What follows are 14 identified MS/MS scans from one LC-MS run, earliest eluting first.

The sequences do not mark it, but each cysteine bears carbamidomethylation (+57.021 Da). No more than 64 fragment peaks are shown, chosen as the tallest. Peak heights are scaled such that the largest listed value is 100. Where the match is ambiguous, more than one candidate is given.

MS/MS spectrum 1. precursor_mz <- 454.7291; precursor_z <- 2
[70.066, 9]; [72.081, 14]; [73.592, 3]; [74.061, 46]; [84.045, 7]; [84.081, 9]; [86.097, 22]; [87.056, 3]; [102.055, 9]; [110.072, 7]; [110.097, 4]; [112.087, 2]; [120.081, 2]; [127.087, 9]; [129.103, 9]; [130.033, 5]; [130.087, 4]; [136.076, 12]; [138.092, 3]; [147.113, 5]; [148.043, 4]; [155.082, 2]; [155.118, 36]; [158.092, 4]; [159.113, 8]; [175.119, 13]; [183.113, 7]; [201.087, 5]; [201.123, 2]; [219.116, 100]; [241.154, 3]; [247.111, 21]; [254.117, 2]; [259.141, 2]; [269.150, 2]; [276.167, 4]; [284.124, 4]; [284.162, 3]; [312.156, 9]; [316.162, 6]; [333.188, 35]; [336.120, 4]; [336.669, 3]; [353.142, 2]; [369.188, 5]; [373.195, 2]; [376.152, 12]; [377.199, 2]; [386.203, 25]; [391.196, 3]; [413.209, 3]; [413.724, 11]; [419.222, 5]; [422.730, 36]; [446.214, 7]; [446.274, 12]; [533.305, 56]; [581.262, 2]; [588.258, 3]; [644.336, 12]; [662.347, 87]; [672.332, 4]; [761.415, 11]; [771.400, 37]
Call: M[+15.9949]VESLGTR
Confidence: 0.99
Peaks accounted for:
72.081: imm V
74.061: imm T
84.045: imm E-H2O
86.097: imm L/I
102.055: imm E
112.087: imm R-NH3
158.092: y1-NH3+
175.119: y1+
183.113: b2-CH4SO+
201.123: int(SL)
219.116: a2+
247.111: b2+
259.141: y2-NH3+
276.167: y2+
312.156: b3-CH4SO+
316.162: y3-NH3+
333.188: y3+
376.152: b3+
422.730: precursor-CH4SO++
446.214: precursor-NH3++
446.274: y4+
533.305: y5+
644.336: y6-H2O+
662.347: y6+
761.415: y7+

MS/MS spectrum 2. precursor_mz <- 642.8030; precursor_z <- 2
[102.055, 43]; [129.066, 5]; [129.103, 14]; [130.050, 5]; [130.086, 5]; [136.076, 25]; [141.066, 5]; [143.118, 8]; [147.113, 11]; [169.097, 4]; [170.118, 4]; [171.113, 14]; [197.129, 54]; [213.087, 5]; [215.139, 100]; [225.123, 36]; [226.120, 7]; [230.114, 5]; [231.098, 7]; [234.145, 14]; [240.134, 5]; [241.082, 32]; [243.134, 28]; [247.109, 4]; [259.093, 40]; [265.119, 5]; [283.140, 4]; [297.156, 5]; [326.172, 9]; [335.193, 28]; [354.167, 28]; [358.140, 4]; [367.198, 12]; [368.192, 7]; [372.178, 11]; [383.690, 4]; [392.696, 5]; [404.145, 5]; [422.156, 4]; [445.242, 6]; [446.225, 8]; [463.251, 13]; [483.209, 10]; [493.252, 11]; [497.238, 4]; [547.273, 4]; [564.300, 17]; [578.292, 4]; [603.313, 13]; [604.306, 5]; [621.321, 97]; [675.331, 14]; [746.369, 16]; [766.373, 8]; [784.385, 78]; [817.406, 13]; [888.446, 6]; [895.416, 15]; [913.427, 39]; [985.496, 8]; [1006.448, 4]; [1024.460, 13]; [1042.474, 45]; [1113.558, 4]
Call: ELEEYGTQTSK
Confidence: 0.99
Peaks accounted for:
102.055: a1+
129.103: y1-H2O+
130.086: y1-NH3+
136.076: imm Y
147.113: y1+
215.139: a2+
225.123: b2-H2O+
230.114: int(TQ)
231.098: int(EE-CO)
234.145: y2+
241.082: int(EE-H2O)
243.134: b2+
259.093: int(EE)
335.193: y3+
354.167: b3-H2O+
372.178: b3+
383.690: y7-H2O++
392.696: y7++
404.145: int(EEY-H2O)
422.156: int(EEY)
445.242: y4-H2O+
446.225: y4-NH3+
463.251: y4+
483.209: b4-H2O+
547.273: y5-NH3+
564.300: y5+
603.313: y6-H2O+
621.321: y6+
766.373: y7-H2O+
784.385: y7+
895.416: y8-H2O+
913.427: y8+
1024.460: y9-H2O+
1042.474: y9+

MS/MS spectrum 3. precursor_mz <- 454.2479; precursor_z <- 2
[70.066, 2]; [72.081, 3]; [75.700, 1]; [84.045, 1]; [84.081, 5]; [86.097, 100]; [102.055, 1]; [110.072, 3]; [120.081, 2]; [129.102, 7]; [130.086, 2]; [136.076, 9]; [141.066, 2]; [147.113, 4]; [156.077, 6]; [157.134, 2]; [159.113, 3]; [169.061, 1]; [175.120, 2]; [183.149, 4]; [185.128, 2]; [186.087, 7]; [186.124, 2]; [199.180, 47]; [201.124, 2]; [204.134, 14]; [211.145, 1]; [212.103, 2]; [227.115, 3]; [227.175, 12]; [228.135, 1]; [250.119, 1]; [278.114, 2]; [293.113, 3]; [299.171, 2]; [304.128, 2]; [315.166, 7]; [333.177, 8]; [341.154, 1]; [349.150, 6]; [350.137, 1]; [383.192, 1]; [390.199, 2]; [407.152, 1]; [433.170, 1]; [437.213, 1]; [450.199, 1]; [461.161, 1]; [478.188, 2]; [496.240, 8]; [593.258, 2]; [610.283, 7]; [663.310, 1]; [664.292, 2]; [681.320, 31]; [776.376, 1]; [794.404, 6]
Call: LLANYEGK
Confidence: 0.99
Peaks accounted for:
84.045: imm E-H2O
84.081: imm K-NH3
86.097: imm L/I
102.055: imm E
129.102: y1-H2O+
130.086: y1-NH3+
136.076: imm Y
147.113: y1+
157.134: int(LA-CO)
185.128: int(LA)
186.087: int(AN)
186.124: y2-H2O+
199.180: a2+
204.134: y2+
227.175: b2+
250.119: int(NY-CO)
278.114: int(NY)
293.113: int(YE)
299.171: int(LAN)
315.166: y3-H2O+
333.177: y3+
349.150: int(ANY)
350.137: int(YEG)
496.240: y4+
593.258: y5-NH3+
610.283: y5+
663.310: y6-H2O+
664.292: y6-NH3+
681.320: y6+
794.404: y7+

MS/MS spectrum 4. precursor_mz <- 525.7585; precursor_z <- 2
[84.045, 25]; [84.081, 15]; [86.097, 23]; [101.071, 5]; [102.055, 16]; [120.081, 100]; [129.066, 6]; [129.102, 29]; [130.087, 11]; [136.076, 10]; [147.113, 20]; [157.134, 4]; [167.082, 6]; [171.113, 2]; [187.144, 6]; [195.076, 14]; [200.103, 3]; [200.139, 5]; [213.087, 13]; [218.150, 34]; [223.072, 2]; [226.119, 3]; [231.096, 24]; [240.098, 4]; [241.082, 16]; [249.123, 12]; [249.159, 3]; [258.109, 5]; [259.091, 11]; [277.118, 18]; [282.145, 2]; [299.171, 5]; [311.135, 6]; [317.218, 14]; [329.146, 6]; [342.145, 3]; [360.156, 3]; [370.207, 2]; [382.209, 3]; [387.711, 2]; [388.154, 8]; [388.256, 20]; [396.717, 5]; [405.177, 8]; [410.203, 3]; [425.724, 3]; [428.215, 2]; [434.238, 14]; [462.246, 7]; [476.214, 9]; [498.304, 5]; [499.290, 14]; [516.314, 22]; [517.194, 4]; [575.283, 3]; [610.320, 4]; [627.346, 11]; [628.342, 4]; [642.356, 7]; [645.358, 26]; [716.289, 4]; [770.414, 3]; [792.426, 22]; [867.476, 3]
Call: EEFEQAVAK
Confidence: 0.99
Peaks accounted for:
84.045: imm E-H2O
84.081: imm K-NH3
101.071: imm Q
102.055: a1+
120.081: imm F
129.102: y1-H2O+
130.087: y1-NH3+
147.113: y1+
171.113: int(AV)
200.103: int(QA)
200.139: y2-H2O+
218.150: y2+
231.096: a2+
240.098: int(EQ-H2O)
241.082: b2-H2O+
249.123: int(EF-CO)
258.109: int(EQ)
259.091: b2+
277.118: int(EF)
299.171: int(QAV)
311.135: int(EQA-H2O)
317.218: y3+
329.146: int(EQA)
370.207: int(QAVA)
387.711: y7-H2O++
388.154: b3-H2O+
388.256: y4+
396.717: y7++
405.177: int(FEQ)
428.215: int(EQAV)
476.214: int(FEQA)
499.290: y5-NH3+
516.314: y5+
517.194: b4-H2O+
627.346: y6-H2O+
645.358: y6+
716.289: b6-H2O+
792.426: y7+

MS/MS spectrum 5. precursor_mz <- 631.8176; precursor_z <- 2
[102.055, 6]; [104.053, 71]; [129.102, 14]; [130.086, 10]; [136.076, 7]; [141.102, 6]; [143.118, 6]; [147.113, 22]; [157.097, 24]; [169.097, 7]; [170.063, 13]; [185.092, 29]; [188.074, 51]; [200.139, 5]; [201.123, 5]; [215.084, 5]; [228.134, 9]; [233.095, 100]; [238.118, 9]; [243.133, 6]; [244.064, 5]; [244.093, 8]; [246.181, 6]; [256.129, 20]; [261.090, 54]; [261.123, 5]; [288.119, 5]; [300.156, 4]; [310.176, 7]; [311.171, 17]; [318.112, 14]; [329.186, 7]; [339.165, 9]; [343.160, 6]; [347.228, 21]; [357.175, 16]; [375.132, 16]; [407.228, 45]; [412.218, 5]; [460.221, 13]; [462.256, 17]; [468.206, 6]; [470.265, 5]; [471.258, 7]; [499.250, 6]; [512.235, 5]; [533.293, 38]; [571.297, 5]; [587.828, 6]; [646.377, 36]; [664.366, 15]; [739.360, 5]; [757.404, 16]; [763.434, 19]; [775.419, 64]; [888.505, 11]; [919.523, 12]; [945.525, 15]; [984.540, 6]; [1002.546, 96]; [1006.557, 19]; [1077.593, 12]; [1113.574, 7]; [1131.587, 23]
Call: MEGGIEIADTVK
Confidence: 0.99
Peaks accounted for:
102.055: imm E
104.053: imm M
129.102: y1-H2O+
130.086: y1-NH3+
147.113: y1+
201.123: int(TV)
228.134: int(GGI)
233.095: a2+
243.133: int(IE)
244.093: int(EGG)
246.181: y2+
261.090: b2+
288.119: int(ADT)
300.156: int(GIE)
318.112: b3+
347.228: y3+
357.175: int(EGGI)
375.132: b4+
462.256: y4+
533.293: y5+
646.377: y6+
757.404: y7-H2O+
775.419: y7+
888.505: y8+
945.525: y9+
984.540: y10-H2O+
1002.546: y10+
1113.574: y11-H2O+
1131.587: y11+
Looks chimeric with: SPASGVVGSLPYK, 2+, precursor 631.34. Ions: b2+ 185.092, b3+ 256.129, y2+ 310.176, b4+ 343.160, y3+ 407.228, b6+ 499.250, y6+ 664.366, y7+ 763.434, y9+ 919.523, y10+ 1006.557, y11+ 1077.593

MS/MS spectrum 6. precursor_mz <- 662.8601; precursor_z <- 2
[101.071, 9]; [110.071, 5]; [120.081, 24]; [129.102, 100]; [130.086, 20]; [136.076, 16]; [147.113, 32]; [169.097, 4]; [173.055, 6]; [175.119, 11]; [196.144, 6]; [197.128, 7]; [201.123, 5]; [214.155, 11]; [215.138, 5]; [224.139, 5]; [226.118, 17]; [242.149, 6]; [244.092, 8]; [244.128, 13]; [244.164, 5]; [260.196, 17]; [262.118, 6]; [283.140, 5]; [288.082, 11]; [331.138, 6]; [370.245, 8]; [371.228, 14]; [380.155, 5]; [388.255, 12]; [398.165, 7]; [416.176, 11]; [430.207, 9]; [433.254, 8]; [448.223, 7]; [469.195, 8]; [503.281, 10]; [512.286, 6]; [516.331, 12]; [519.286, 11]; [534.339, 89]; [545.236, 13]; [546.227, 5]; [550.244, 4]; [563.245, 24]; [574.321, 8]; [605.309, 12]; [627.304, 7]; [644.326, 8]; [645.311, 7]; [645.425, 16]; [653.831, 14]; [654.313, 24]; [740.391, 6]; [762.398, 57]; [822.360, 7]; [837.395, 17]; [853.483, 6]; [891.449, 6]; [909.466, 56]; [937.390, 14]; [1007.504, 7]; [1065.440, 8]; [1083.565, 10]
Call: QLTELLDHVEK
Confidence: 0.90
Peaks accounted for:
101.071: a1+
110.071: imm H
129.102: y1-H2O+
130.086: y1-NH3+
147.113: y1+
214.155: a2+
224.139: b2-H2O+
242.149: b2+
512.286: y4+
627.304: y5+
740.391: y6+
853.483: y7+
1083.565: y9+

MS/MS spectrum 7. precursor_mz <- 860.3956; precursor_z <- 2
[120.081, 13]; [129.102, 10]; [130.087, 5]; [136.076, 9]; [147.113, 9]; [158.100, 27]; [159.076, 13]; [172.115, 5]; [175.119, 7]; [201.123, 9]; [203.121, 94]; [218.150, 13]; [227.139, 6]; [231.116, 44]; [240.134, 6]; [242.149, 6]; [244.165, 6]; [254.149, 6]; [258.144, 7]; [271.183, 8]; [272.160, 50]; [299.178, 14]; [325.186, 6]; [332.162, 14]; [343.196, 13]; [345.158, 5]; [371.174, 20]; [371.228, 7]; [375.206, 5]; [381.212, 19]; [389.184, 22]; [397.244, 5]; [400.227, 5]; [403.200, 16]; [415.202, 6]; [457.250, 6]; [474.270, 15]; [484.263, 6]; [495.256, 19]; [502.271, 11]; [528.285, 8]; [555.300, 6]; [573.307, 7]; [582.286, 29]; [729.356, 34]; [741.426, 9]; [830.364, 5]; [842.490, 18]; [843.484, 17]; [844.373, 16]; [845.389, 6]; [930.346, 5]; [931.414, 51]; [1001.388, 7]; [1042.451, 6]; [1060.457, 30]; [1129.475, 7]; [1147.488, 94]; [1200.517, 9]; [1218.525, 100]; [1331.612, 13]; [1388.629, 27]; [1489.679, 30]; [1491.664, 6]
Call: MVTGLASESDFSNYAK
Confidence: 0.99
Peaks accounted for:
120.081: imm F
129.102: y1-H2O+
130.087: y1-NH3+
136.076: imm Y
147.113: y1+
159.076: int(TG)
201.123: y2-NH3+
203.121: a2+
218.150: y2+
231.116: b2+
240.134: int(VTG-H2O)
242.149: int(GLA)
254.149: int(TGL-H2O)
258.144: int(VTG)
272.160: int(TGL)
332.162: b3+
343.196: int(TGLA)
371.174: b4-H2O+
371.228: int(VTGL)
381.212: y3+
389.184: b4+
474.270: a5+
484.263: b5-H2O+
495.256: y4+
502.271: b5+
555.300: b6-H2O+
573.307: b6+
582.286: y5+
729.356: y6+
931.414: y8+
1042.451: y9-H2O+
1060.457: y9+
1129.475: y10-H2O+
1147.488: y10+
1200.517: y11-H2O+
1218.525: y11+
1331.612: y12+
1388.629: y13+
1489.679: y14+

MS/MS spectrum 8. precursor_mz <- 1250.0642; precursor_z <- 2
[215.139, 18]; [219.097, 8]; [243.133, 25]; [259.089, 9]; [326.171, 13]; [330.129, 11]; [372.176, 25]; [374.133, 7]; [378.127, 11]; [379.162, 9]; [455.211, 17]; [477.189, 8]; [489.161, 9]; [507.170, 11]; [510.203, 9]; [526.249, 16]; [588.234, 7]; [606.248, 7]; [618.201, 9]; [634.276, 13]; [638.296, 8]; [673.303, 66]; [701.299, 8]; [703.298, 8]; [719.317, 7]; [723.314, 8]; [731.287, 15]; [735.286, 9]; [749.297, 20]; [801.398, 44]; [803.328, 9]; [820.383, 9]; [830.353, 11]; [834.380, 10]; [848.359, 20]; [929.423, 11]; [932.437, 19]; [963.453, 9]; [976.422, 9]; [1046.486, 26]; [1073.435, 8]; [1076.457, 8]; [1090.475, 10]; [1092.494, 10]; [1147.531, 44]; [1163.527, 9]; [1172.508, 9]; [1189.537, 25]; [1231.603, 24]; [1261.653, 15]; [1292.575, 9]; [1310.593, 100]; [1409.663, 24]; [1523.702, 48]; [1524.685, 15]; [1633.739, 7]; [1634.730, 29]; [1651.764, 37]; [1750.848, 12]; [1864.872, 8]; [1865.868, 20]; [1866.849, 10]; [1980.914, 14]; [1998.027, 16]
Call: LEEFDDVQNVYTNMKPVEEAE
Confidence: 0.99
Peaks accounted for:
215.139: a2+
219.097: y2+
243.133: b2+
326.171: int(PVE)
330.129: y3-H2O+
372.176: b3+
378.127: int(FDD)
379.162: int(YTN)
455.211: int(PVEE)
477.189: y4+
507.170: int(EFDD)
510.203: int(YTNM)
526.249: int(PVEEA)
634.276: b5+
673.303: y6+
731.287: b6-H2O+
749.297: b6+
801.398: y7+
830.353: b7-H2O+
848.359: b7+
932.437: y8+
976.422: b8+
1046.486: y9+
1073.435: b9-NH3+
1090.475: b9+
1147.531: y10+
1172.508: b10-NH3+
1189.537: b10+
1292.575: y11-H2O+
1310.593: y11+
1409.663: y12+
1523.702: y13+
1633.739: y14-H2O+
1634.730: y14-NH3+
1651.764: y14+
1750.848: y15+
1865.868: y16+
1980.914: y17+

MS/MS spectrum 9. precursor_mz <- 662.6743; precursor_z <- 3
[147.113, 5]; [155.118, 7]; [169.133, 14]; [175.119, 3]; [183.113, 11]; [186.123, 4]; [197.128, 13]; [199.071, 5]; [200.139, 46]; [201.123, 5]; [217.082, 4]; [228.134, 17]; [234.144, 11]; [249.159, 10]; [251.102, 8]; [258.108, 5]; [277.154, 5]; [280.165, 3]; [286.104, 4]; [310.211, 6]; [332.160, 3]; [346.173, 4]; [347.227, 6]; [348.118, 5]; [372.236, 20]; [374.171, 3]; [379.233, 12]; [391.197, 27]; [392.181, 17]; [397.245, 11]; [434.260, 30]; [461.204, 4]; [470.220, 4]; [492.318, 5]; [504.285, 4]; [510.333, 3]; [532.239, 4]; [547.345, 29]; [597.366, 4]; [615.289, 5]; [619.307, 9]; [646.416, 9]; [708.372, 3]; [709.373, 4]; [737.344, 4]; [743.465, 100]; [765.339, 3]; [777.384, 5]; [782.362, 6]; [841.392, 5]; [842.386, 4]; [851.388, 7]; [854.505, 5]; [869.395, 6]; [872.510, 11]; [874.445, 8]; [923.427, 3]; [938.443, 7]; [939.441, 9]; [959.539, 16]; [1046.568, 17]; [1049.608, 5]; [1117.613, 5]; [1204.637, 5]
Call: NLYLDYSASSEPVISLSK
Confidence: 0.99
Peaks accounted for:
147.113: y1+
169.133: int(PV-CO)
183.113: int(IS-H2O)
197.128: int(PV)
199.071: int(SE-H2O)
200.139: a2+
201.123: int(IS)
217.082: int(SE)
228.134: b2+
234.144: y2+
249.159: int(LY-CO)
251.102: int(YS)
277.154: int(LY)
310.211: int(PVI)
347.227: y3+
372.236: y7++
374.171: b3-NH3+
391.197: b3+
392.181: int(YLD)
397.245: int(PVIS)
434.260: y4+
504.285: b4+
547.345: y5+
619.307: b5+
646.416: y6+
743.465: y7+
765.339: b6-NH3+
851.388: b7-H2O+
869.395: b7+
872.510: y8+
959.539: y9+
1046.568: y10+
1117.613: y11+
1204.637: y12+

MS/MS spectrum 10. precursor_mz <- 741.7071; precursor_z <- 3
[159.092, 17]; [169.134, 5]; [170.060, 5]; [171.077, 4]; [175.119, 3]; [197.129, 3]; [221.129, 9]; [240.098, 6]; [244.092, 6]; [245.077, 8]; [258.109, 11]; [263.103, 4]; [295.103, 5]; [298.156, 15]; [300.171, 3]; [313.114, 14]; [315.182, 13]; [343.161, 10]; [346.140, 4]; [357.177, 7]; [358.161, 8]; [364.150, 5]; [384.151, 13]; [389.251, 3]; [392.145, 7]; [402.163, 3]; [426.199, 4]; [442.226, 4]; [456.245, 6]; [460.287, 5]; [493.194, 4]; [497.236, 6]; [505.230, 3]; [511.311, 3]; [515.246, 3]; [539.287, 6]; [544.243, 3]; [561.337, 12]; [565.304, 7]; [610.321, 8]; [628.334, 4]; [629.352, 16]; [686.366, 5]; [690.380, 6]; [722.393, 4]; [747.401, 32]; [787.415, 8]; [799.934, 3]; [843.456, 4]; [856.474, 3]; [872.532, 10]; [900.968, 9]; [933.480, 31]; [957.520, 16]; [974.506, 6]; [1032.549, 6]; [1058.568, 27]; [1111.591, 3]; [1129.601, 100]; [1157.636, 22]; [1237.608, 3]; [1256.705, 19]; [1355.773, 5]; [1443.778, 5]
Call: SSTFDEIWKPVWGETATIR
Confidence: 0.99
Peaks accounted for:
159.092: imm W
169.134: int(PV-CO)
175.119: y1+
197.129: int(PV)
245.077: int(DE)
258.109: b3-H2O+
263.103: int(FD)
300.171: int(IW)
315.182: int(WK)
346.140: int(TFD-H2O)
358.161: int(DEI)
364.150: int(TFD)
389.251: y3+
392.145: int(FDE)
460.287: y4+
493.194: int(TFDE)
505.230: int(FDEI)
544.243: int(DEIW)
561.337: y5+
565.304: y10++
629.352: y11++
690.380: y6+
722.393: y12++
747.401: y7+
843.456: y14++
900.968: y15++
933.480: y8+
974.506: y16++
1032.549: y9+
1111.591: y10-H2O+
1129.601: y10+
1443.778: y12+

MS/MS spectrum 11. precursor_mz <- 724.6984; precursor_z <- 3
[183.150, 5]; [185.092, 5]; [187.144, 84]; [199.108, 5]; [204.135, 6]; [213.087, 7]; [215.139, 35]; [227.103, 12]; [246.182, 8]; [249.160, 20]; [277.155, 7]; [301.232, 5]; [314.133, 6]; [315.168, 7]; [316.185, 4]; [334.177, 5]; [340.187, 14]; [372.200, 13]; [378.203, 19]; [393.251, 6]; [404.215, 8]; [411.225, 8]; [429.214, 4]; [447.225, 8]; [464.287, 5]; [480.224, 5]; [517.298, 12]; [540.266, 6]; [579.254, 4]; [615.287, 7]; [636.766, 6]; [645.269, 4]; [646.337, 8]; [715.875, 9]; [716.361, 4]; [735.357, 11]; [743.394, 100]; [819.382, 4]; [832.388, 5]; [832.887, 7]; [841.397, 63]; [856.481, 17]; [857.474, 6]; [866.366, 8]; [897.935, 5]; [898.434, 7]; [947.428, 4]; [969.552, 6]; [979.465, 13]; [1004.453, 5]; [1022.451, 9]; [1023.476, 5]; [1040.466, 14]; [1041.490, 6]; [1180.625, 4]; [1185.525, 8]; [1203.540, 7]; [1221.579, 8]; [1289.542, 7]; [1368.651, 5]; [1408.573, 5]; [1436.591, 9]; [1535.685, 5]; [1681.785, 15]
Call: FGTYQEGTVGYLIPELAEGK
Confidence: 0.90
Peaks accounted for:
204.135: y2+
315.168: y3-H2O+
334.177: int(GYL)
340.187: int(IPE)
372.200: y7++
404.215: y4+
411.225: int(PELA)
517.298: y5+
540.266: int(PELAE)
579.254: b5-H2O+
646.337: y6+
743.394: y7+
856.481: y8+
866.366: b8-H2O+
969.552: y9+
1022.451: b10-H2O+
1040.466: b10+
1185.525: b11-H2O+
1203.540: b11+

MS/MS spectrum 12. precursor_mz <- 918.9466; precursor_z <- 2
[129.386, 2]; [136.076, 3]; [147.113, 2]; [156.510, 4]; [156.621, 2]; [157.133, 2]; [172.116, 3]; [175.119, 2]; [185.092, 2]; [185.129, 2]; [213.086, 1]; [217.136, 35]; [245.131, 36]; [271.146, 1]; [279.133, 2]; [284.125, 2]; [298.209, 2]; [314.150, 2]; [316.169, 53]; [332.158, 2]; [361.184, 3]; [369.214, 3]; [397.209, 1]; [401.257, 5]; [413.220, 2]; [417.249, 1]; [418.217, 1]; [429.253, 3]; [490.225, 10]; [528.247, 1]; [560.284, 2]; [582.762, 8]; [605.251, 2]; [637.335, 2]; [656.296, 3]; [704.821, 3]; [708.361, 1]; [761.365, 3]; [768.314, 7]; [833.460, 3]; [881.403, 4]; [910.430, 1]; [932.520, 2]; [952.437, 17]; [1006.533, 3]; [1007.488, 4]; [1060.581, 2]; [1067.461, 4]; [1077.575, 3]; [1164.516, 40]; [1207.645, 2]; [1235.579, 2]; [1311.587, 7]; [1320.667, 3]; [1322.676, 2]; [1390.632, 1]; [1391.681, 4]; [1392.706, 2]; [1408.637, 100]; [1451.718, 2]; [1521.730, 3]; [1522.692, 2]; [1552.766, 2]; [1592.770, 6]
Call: MIALPFPDAIYDEGER
Confidence: 0.99
Peaks accounted for:
136.076: imm Y
157.133: int(IA-CO)
175.119: y1+
185.092: int(PD-CO)
185.129: int(IA)
213.086: int(PD)
217.136: a2+
245.131: b2+
284.125: int(PDA)
316.169: b3+
361.184: y3+
397.209: int(PDAI)
401.257: a4+
429.253: b4+
490.225: y4+
528.247: int(PFPDA)
582.762: y10++
605.251: y5+
656.296: y11++
704.821: y12++
761.365: y13++
768.314: y6+
881.403: y7+
910.430: precursor-NH3++
952.437: y8+
1067.461: y9+
1164.516: y10+
1311.587: y11+
1390.632: y12-H2O+
1408.637: y12+
1521.730: y13+
1592.770: y14+
Looks chimeric with: ATITEDFQVMQNLVTK, 2+, precursor 919.47. Ions: y1+ 147.113, y7+ 833.460, y8+ 932.520, y9+ 1060.581, y10+ 1207.645, y11+ 1322.676, y12+ 1451.718, y13+ 1552.766

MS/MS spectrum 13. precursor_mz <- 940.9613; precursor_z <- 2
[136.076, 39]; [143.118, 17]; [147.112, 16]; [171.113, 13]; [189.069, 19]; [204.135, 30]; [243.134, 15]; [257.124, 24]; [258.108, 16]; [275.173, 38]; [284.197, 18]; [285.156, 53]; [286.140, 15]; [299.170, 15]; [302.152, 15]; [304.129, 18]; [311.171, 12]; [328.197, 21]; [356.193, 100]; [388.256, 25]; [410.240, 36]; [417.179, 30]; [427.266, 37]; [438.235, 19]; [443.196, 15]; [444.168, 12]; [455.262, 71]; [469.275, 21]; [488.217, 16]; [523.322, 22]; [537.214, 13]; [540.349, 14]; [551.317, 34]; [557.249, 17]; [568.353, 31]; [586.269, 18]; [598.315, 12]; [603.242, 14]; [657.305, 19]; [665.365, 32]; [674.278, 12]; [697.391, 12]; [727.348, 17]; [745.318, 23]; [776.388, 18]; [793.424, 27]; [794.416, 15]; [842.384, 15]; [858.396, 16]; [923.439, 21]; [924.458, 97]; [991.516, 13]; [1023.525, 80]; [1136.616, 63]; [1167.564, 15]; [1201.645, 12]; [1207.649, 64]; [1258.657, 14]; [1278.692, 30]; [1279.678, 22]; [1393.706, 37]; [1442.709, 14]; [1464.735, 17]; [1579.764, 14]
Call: MGLDADAALVMQNYLAGK
Confidence: 0.99
Peaks accounted for:
136.076: imm Y
143.118: int(GL-CO)
147.112: y1+
171.113: int(GL)
189.069: b2+
204.135: y2+
258.108: int(ADA)
275.173: y3+
284.197: int(ALV)
286.140: int(GLD)
302.152: b3+
388.256: y4+
417.179: b4+
488.217: b5+
537.214: int(MQNY)
551.317: y5+
603.242: b6+
665.365: y6+
674.278: b7+
745.318: b8+
776.388: y7-NH3+
793.424: y7+
858.396: b9+
924.458: y8+
1023.525: y9+
1136.616: y10+
1207.649: y11+
1278.692: y12+
1393.706: y13+
1464.735: y14+
1579.764: y15+

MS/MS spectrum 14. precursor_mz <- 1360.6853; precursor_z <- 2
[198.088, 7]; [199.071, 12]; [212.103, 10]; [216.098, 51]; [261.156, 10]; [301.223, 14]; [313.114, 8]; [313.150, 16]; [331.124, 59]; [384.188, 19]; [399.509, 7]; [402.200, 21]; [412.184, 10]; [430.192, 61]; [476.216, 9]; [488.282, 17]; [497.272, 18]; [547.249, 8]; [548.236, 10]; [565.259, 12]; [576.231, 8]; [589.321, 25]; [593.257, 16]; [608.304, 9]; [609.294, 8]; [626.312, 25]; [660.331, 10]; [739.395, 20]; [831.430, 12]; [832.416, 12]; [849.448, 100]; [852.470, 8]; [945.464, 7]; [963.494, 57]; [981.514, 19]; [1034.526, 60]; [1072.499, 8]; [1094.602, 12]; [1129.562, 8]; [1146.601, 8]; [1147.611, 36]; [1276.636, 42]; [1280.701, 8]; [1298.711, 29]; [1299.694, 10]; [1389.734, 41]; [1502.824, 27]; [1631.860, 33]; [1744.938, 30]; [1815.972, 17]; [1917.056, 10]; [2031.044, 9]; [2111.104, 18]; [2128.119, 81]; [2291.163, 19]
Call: NTDVYPNTALEILEIANPYTNLNK
Confidence: 0.99
Peaks accounted for:
198.088: b2-H2O+
199.071: b2-NH3+
212.103: int(PN)
216.098: b2+
261.156: y2+
313.114: b3-H2O+
313.150: int(PNT)
331.124: b3+
384.188: int(PNTA)
402.200: a4+
412.184: b4-H2O+
430.192: b4+
476.216: int(YPNT)
488.282: y4+
497.272: int(PNTAL)
565.259: a5+
576.231: b5-NH3+
589.321: y5+
593.257: b5+
626.312: int(PNTALE)
831.430: y7-H2O+
832.416: y7-NH3+
849.448: y7+
945.464: y8-H2O+
963.494: y8+
1034.526: y9+
1072.499: b10-NH3+
1147.611: y10+
1276.636: y11+
1389.734: y12+
1502.824: y13+
1631.860: y14+
1744.938: y15+
1815.972: y16+
1917.056: y17+
2031.044: y18+
2111.104: y19-NH3+
2128.119: y19+
2291.163: y20+

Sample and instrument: The biological material was derived from Segatella baroniae B14. Experimental condition: strain: B14; material: cells; medium: M2-B. The proteins underwent trypsin digestion. Spectra from Q Exactive HF, fragmentation method HCD.